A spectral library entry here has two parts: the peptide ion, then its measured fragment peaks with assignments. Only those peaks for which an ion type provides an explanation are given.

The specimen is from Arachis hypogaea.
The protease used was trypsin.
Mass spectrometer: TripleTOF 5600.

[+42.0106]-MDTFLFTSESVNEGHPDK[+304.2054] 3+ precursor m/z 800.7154
110.072:31 = Imm-H
174.058:43 = b1
289.082:27 = b2
372.124:100 = b3-H2O
390.136:30 = b3
451.316:65 = y1
537.194:26 = b4
549.319:24 = y2-NH3
566.345:34 = y2
663.401:96 = y3
857.478:37 = y5
875.930:20 = y13++
1082.539:63 = y7-H2O
1100.543:30 = y7
Certainty: 99%